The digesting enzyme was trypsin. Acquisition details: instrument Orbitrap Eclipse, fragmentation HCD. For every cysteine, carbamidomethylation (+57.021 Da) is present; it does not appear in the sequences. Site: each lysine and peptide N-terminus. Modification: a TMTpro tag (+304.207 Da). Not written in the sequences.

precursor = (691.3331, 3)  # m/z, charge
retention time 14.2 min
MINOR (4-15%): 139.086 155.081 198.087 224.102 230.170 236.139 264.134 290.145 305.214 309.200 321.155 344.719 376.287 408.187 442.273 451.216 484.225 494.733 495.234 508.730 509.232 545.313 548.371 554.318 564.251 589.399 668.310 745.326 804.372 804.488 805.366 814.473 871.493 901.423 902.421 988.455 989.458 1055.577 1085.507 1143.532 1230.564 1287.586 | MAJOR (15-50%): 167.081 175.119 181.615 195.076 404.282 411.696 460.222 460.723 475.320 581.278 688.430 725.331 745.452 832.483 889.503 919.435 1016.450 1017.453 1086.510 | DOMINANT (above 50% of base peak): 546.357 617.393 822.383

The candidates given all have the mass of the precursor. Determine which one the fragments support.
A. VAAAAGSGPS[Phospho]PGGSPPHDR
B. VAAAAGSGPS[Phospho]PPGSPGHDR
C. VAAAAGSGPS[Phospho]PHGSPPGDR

B. Number of matched b and y ions: 14 for A, 18 for B and 14 for C.

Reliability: near certain, 99%
What each peak is:
822.383,y8
617.393,b4
546.357,b3
581.278,y5
688.430,b5
404.282,b1
460.723,y9++ 13C
460.222,y9++
475.320,b2
919.435,y9
725.331,y7
745.452,b6
832.483,b7
889.503,b8
175.119,y1
411.696,y8++
1086.510,y11-H3PO4 13C
495.234,y10-H3PO4++ 13C
871.493,b8-H2O
376.287,a1
1085.507,y11-H3PO4
494.733,y10-H3PO4++
668.310,y6
305.214,intact tag
1055.577,b10-H3PO4
989.458,y10-H3PO4 13C
814.473,b7-H2O
804.488,a7
290.145,y2
988.455,y10-H3PO4
451.216,y9-H2O++
804.372,y8-H2O
564.251,y5-NH3
589.399,a4
484.225,y4
902.421,y9-H2O 13C
901.423,y9-H2O
155.081,int(GP)